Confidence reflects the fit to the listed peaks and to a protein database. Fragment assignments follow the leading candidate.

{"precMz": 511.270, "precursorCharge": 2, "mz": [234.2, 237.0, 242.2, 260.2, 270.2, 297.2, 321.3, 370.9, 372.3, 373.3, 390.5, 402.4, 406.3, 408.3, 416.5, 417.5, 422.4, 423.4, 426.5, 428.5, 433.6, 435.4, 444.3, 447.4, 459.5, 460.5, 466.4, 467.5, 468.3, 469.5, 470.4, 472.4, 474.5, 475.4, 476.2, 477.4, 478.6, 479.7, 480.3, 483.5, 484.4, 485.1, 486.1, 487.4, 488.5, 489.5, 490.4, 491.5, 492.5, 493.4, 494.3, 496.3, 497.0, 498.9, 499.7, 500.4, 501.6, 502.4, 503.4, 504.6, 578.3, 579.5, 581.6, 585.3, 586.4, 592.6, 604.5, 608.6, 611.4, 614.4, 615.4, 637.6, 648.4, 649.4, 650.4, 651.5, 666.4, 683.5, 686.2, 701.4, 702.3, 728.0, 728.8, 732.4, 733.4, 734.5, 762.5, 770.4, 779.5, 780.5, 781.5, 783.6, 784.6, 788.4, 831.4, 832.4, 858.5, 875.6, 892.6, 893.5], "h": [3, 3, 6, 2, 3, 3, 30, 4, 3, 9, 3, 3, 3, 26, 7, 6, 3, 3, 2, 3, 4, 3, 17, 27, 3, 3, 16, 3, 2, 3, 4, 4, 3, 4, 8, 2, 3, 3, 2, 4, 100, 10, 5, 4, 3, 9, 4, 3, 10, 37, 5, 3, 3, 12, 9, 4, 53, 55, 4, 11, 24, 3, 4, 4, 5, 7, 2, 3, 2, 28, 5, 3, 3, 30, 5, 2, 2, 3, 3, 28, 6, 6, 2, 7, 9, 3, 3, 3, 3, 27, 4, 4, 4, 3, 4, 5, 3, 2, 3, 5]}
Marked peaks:
234.2 → y2
321.3 → y3
408.3 → y4
578.3 → y6
649.4 → y7
780.5 → y8
893.5 → y9
447.4 → y9^2+
242.2 → b3
373.3 → b4
444.3 → b5
614.4 → b7
701.4 → b8
788.4 → b9
770.4 → b9-H2O
502.4 → parent-H2O^2+
579.5 → y6 isotope
615.4 → b7 isotope
650.4 → y7 isotope
702.3 → b8 isotope
781.5 → y8 isotope
Match: GAIMAAVSSSK
Match probability: 99%
Elemental formula: C42H76N12O15S
Monoisotopic mass: 1020.5274 Da
Intensity explained: 40%
Cleavages seen: 7 of 10
Observed mass: 1020.525 Da
Residues whose order the peaks leave open: G1-A2, A6-V7, S10-K11

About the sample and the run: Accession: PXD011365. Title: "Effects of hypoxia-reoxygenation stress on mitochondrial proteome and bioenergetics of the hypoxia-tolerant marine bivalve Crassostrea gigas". Species: Magallana gigas. Conditions of this sample: material: gill mitochondria; extract: phosphoprotein-enriched mitochondrial proteins. The protein sample was treated with trypsin for digestion. The fragment scans are low resolution (about ±0.5 m/z).